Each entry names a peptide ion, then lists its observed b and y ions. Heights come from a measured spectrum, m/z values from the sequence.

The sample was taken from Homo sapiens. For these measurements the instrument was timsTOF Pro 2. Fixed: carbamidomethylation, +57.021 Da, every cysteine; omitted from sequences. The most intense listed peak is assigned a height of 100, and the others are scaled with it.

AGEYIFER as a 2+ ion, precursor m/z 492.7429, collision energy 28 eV
258.108 10 b3, 304.162 10 y2, 421.172 6 b4, 451.230 93 y3, 534.256 3 b5, 564.314 97 y4,
681.324 5 b6, 727.377 100 y5, 810.367 5 b7, 856.420 24 y6, 913.441 37 y7

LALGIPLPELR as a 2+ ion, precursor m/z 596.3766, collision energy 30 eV
288.203 16 y2, 298.213 19 b3, 355.234 66 b4, 468.318 38 b5, 514.298 16 y4, 565.371 3 b6,
627.382 12 y5, 678.455 19 b7, 724.435 100 y6, 775.508 9 b8, 837.519 15 y7, 894.541 23 y8,
904.550 4 b9, 1007.625 14 y9, 1078.662 9 y10

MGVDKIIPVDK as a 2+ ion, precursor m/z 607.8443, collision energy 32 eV
262.140 15 y2, 361.208 18 y3, 403.165 16 b4, 458.261 100 y4, 531.260 12 b5, 571.345 31 y5,
644.344 19 b6, 684.429 27 y6, 757.428 42 b7, 812.524 30 y7, 854.480 3 b8, 927.551 13 y8,
953.549 6 b9, 1026.619 9 y9, 1068.576 8 b10, 1083.641 15 y10

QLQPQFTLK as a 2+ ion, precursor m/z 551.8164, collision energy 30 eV
242.150 8 b2, 260.197 9 y2, 361.245 11 y3, 370.208 12 b3, 508.313 11 y4, 595.320 4 b5,
636.372 7 y5, 733.424 100 y6, 742.388 8 b6, 843.436 3 b7, 861.483 11 y7, 956.520 6 b8,
974.567 4 y8

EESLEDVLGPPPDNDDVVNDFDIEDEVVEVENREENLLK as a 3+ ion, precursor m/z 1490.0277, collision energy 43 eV
588.251 71 b5, 802.346 71 b7, 907.960 64 y15++, 915.431 100 b8, 972.452 61 b9, 972.481 34 y16++,
1324.140 63 y22++, 1492.680 61 b14

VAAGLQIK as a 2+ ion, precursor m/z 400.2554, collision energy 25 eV
242.150 4 b3, 260.197 6 y2, 299.171 8 b4, 388.255 5 y3, 412.255 6 b5, 501.340 12 y4,
540.314 5 b6, 558.361 38 y5, 629.398 76 y6, 653.398 4 b7, 700.435 100 y7

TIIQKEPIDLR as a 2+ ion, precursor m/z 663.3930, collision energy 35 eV
215.139 12 b2, 288.203 59 y2, 328.223 21 b3, 403.230 21 y3, 456.282 22 b4, 516.314 29 y4,
584.377 17 b5, 613.367 100 y5, 713.419 47 b6, 742.409 47 y6, 810.472 8 b7, 870.504 54 y7,
923.556 12 b8, 998.563 24 y8, 1038.583 19 b9, 1111.647 45 y9, 1151.667 9 b10